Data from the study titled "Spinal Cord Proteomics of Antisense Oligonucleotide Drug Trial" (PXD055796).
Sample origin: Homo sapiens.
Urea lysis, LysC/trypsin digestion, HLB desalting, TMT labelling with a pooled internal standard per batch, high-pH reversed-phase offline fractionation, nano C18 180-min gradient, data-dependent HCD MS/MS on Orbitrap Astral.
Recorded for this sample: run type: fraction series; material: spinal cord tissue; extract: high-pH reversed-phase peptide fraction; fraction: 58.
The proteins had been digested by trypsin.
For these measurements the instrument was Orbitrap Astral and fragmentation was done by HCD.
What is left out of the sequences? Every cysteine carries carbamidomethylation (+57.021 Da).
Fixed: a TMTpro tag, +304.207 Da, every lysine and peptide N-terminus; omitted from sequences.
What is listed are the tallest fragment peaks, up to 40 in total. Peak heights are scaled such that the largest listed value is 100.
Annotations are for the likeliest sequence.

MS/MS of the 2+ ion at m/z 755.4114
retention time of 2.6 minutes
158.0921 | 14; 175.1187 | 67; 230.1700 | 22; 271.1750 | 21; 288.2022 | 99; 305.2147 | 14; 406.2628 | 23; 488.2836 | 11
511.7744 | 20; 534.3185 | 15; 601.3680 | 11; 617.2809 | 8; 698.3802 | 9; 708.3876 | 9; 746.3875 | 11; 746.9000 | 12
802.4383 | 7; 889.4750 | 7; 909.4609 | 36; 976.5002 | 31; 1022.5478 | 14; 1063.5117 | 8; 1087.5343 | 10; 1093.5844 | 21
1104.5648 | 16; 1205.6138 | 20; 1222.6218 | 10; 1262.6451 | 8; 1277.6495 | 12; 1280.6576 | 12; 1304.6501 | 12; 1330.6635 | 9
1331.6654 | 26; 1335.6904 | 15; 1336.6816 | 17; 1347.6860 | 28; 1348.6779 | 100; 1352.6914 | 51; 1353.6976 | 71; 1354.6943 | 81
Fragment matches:
m/z 175.1187: y_1
m/z 288.2022: y_2
m/z 488.2836: y_4
m/z 601.3680: y_5
m/z 802.4383: y_7
m/z 889.4750: y_8
m/z 976.5002: y_9
m/z 1104.5648: y_10
m/z 406.2628: b_1
m/z 534.3185: b_2
m/z 708.3876: b_4
m/z 909.4609: b_6
m/z 1022.5478: b_7
m/z 1093.5844: b_8
m/z 1222.6218: b_9
m/z 1335.6904: b_10
m/z 158.0921: y_1-NH3
m/z 271.1750: y_2-NH3
m/z 698.3802: y_6-NH3
m/z 1087.5343: y_10-NH3
m/z 1205.6138: b_9-NH3
m/z 746.9000: prec-NH3^2+
m/z 305.2147: cleaved tag
Potential peptides:
* TQSSSNLAELR | 0.99
PTMs: only the fixed ones
Calculated mass: 1508.8119 Da
Explained intensity: 50%
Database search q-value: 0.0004
Organism: Homo sapiens
Stretches of unproven order: S5-N6